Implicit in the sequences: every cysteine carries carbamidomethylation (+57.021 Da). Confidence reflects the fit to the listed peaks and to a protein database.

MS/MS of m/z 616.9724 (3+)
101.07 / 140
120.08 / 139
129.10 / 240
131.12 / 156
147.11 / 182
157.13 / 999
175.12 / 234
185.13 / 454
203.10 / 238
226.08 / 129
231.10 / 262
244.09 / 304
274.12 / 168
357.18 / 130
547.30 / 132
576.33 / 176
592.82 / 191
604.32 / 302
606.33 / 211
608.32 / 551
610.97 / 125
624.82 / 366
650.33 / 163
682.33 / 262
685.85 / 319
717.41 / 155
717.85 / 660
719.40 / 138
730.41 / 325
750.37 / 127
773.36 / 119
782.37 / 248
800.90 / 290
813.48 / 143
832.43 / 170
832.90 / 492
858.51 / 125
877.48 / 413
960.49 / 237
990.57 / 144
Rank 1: ALTEADGDM[Oxidation]AKAEELLR [confident]
Modified residues: oxidation on M9
Elemental formula: C76H129N21O30S
Precursor error: +1.0 ppm
Matched intensity: 61%
From protein: Elongation factor Ts (tsf, Q2SWZ7)
Position in protein: 26-42
Organism: Burkholderia thailandensis
Observed mass: 1847.895 Da
Order taken from the database: A1-L2, G7-A10, A12-L16
Peak assignments: 157.13 (a2+), 717.85 (y13++), 832.90 (y15++), 185.13 (b2+), 624.82 (y11++), 730.41 (y6+), 685.85 (y13-CH4SO++), 244.09 (int. ADG), 800.90 (y15-CH4SO++), 682.33 (y12++), 231.10 (int. TE), 782.37 (y14++), 203.10 (int. TE-CO), 175.12 (y1+), 592.82 (y11-CH4SO++), 650.33 (y12-CH4SO++), 750.37 (y14-CH4SO++), 858.51 (y7+), 610.97 (p-H2O+++), 773.36 (y14-H2O++)

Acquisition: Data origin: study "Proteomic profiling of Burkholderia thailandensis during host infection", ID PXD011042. The study covers Homo sapiens and Burkholderia thailandensis. The sample: extract: total lysate (input); fraction: gel band 9. Proteolysis was carried out with trypsin. The spectra were recorded on Q Exactive.